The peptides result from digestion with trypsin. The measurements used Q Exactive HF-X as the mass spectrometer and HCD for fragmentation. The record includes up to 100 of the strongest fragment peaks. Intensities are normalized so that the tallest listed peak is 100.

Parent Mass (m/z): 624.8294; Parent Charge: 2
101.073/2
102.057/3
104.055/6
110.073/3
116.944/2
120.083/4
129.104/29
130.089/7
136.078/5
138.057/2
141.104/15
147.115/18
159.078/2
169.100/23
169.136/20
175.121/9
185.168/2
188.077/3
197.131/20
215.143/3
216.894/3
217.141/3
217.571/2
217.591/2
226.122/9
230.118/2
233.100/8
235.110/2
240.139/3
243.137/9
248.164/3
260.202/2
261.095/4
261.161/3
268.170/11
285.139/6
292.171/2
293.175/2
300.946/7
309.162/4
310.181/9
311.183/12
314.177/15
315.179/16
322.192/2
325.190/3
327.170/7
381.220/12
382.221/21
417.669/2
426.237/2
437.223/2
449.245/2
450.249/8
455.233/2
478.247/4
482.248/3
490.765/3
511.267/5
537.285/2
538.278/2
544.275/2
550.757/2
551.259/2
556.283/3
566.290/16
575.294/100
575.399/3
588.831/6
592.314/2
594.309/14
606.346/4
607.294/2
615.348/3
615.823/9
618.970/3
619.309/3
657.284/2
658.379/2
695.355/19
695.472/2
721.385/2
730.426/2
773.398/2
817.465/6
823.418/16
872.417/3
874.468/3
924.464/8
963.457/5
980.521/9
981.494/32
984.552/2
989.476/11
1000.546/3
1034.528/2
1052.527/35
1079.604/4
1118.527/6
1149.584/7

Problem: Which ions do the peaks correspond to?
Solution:
175.121: y1 +R
322.192: y2 +F
537.285: y4 +TN
594.309: y5 +G
695.355: y6 +T
823.418: y7 +Q
924.464: y8 +T
981.494: y9 +G
1052.527: y10 +A
1149.584: y11 +P
575.294: y11²⁺
197.131: b2 +VP
268.170: b3 +A
325.190: b4 +G
426.237: b5 +T
482.248: y9-H2O²⁺
1034.528: y10-H2O
566.290: y11-H2O²⁺
169.136: a2
615.823: precursor-H2O²⁺
141.104: internal PA-CO
159.078: internal GT
169.100: internal PA
226.122: internal PAG
230.118: internal TQ
327.170: internal PAGT
455.233: internal PAGTQ
556.283: internal PAGTQT
101.073: imm. Q
120.083: imm. F

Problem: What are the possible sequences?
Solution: VPAGTQTGTNFR (confidence 0.99)

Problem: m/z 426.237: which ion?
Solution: For m/z 426.237, the assignment is b5: the first 5 residues (VPAGT), charge 1+.

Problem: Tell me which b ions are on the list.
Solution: b2, b3, b4 and b5.

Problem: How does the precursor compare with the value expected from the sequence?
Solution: We calculate m/z 624.8202, so the error is +14.7 ppm.